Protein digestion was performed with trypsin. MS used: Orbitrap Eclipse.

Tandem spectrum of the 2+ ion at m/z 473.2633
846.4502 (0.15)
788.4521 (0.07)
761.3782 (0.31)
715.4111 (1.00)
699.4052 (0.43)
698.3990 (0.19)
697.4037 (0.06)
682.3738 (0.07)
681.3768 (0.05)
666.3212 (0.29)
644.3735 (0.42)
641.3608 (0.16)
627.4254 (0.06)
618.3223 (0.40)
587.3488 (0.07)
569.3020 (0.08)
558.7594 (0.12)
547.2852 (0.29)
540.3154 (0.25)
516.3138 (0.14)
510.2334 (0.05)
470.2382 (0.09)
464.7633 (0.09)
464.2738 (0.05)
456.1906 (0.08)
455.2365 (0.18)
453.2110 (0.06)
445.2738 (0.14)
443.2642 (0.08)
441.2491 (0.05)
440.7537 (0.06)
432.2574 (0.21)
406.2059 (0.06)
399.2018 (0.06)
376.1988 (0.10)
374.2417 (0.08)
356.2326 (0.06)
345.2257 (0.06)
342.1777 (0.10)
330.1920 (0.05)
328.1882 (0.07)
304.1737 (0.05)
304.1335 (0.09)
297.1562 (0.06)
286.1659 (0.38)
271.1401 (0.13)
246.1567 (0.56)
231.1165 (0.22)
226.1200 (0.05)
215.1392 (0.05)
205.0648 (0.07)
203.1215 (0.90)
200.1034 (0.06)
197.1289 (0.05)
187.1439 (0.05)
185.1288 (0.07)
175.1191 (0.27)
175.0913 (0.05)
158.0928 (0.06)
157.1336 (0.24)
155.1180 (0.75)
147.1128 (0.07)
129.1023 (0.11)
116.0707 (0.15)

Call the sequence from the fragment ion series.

In neutral form, the 2+ precursor at m/z 473.2633 has a mass of 944.512 Da.

y series read C-terminus first; origin at water plus a proton (19.018):
y1 147.1128: +128.0950 = K
y3 374.2417: +227.1289 = a gap consistent with A + R, or L/I + N, or Q + V
y4 445.2738: +71.0321 = A
y5 516.3138: +71.0400 = A
y6 587.3488: +71.0350 = A
y7 644.3735: +57.0247 = G
y8 715.4111: +71.0376 = A
y9 846.4502: +131.0391 = M
Difference between MH+ and the last y ion: 99.07 = V

Sequence with mass gaps: VMAGAAA{227.1289}K.

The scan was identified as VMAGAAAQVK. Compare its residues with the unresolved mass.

QV weighs 227.127, for the gap of 227.1289.
Total: 944.511 Da calculated, 944.512 Da from the precursor.

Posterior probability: 99%
Fragment assignments: [(129.10, "y1-H2O"), (147.11, "y1"), (200.10, "internal AGA"), (203.12, "a2"), (231.12, "b2"), (271.14, "internal AAQ"), (342.18, "internal AAAQ"), (374.24, "y3"), (445.27, "y4"), (516.31, "y5"), (587.35, "y6"), (644.37, "y7"), (715.41, "y8"), (846.45, "y9")]
Likely also present: M(ox)GVTPPQAK (2+), giving b2 205.06, b3 304.13, y4 443.26, y5 540.32, y6 641.36